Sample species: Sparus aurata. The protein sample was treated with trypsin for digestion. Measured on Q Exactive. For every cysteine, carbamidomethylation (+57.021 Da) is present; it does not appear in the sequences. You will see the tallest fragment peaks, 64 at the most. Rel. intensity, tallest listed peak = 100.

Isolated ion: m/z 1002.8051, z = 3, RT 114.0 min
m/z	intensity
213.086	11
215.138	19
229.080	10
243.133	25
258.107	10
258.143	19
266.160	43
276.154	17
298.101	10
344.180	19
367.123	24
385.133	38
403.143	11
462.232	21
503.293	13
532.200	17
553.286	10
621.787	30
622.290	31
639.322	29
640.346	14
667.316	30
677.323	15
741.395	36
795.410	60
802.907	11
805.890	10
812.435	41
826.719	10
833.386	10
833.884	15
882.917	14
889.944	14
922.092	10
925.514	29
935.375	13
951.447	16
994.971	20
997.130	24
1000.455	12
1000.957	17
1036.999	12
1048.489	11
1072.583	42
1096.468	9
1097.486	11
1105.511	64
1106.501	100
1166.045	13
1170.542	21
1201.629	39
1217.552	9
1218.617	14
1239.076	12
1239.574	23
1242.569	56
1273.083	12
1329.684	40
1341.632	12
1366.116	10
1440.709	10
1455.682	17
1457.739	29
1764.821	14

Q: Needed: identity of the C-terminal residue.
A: K = lysine.

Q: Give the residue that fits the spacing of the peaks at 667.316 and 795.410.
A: The spacing of 128.094 matches lysine (K), whose residue mass is 128.095.

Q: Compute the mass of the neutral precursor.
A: (m/z − 1.00728) × 3 = 3005.393 Da.

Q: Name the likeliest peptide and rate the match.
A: IETWHKPDMGNLENVHGLEESQWEK (prob. 0.99)

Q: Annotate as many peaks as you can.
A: 213.086: PD internal; 215.138: a2; 243.133: b2; 258.143: y2-H2O; 266.160: HK internal; 276.154: y2; 344.180: b3; 462.232: y3; 553.286: TWHK internal; 621.787: y10^2; 622.290: y10^2 isotope; 639.322: a5; 667.316: b5; 677.323: y5; 795.410: b6; 833.386: b14^2; 833.884: b14^2 isotope; 882.917: b15^2; 922.092: y23^3; 951.447: b16^2; 997.130: precursor-NH3^3; 1000.455: y17^2; 1000.957: y17^2 isotope; 1048.489: y8; 1097.486: y19-H2O^2; 1105.511: y9; 1106.501: y19^2; 1170.542: y20^2; 1239.076: y21^2; 1239.574: y21^2 isotope; 1242.569: y10; 1273.083: b22^2; 1341.632: y11; 1366.116: b23^2; 1455.682: y12; 1764.821: b15